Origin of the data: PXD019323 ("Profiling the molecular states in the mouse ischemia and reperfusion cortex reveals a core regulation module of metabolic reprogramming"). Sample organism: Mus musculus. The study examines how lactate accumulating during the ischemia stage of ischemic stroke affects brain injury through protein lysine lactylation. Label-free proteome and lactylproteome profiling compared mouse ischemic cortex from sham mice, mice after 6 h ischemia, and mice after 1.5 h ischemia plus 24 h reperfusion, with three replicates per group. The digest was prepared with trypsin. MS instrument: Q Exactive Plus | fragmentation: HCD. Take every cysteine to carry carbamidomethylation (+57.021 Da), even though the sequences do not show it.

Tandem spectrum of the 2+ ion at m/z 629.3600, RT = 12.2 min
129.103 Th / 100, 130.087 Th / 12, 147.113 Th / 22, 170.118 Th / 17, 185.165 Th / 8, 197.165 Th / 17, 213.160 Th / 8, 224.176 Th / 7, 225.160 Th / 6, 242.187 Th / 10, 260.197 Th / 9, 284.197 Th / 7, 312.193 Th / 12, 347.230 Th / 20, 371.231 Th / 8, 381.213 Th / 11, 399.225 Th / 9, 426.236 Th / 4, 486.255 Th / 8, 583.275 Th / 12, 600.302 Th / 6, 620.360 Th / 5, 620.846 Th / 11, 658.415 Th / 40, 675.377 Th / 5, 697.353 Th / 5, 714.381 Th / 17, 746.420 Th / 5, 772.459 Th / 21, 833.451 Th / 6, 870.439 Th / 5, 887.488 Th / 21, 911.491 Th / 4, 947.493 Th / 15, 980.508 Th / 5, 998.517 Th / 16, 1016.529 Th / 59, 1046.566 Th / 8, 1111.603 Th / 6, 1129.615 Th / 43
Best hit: KLEDNPK[+86.0368]SLK
Probability: 0.90
Chemical formula: C55H96N14O19
Backbone bonds with an ion: 9 of 9
Source protein: Elongation factor 1-alpha 2 (Eef1a2, P62631)
Protein's organism: Mus musculus
Neutral mass: 1256.705 Da
Order not shown by the fragments: none
Fragment matches: y1 147.113, y2 260.197, y3 347.230, y5 658.415, y6 772.459, y7 887.488, y8 1016.529, y9 1129.615, b2 242.187, b3 371.231, b4 486.255, b5 600.302, b6 697.353, b7 911.491, b8 998.517, b9 1111.603, y1-H2O 129.103, y1-NH3 130.087, b2-H2O 224.176, b2-NH3 225.160, b5-NH3 583.275, b8-H2O 980.508, p-NH3++ 620.846, int. PK[+86.0368]-CO 284.197, int. PK[+86.0368] 312.193, int. PK[+86.0368]S-H2O 381.213, int. PK[+86.0368]S 399.225, int. NPK[+86.0368] 426.236